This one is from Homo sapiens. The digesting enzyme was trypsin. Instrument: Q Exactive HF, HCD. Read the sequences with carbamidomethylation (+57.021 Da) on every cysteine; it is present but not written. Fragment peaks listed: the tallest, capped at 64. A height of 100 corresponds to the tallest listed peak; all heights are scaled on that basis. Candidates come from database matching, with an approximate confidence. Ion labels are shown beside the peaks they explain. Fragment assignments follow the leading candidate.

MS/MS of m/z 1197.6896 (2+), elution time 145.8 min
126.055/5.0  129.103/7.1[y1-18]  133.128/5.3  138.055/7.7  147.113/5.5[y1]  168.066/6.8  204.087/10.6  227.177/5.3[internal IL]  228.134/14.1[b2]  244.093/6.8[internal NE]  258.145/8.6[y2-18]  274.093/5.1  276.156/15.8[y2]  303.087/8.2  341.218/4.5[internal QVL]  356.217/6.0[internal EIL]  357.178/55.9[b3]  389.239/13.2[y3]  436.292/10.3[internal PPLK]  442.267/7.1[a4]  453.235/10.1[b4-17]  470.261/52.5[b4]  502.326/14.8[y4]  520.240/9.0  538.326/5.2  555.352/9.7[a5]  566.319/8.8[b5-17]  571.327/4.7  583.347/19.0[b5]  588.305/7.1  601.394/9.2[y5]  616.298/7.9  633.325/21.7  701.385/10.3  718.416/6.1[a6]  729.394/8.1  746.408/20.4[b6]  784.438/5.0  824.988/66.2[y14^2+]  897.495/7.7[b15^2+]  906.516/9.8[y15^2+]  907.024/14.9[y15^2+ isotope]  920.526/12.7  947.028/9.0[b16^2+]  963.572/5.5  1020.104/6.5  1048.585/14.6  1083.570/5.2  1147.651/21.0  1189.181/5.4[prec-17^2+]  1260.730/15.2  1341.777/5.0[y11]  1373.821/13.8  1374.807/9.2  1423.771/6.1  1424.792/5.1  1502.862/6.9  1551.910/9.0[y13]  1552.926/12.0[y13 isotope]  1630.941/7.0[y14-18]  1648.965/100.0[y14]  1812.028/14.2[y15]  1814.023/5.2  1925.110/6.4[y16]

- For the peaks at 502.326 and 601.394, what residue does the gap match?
  Gap: 99.068 | Match: valine (V) | Residue mass: 99.068

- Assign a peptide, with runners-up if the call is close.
  LNEILYPPLKQEQVQVLIEK - 0.98

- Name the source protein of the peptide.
  1-phosphatidylinositol 4,5-bisphosphate phosphodiesterase beta-1 (PLCB1, Q9NQ66), residues 258 to 277.

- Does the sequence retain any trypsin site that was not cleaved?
  1, on the C-terminal side of K10.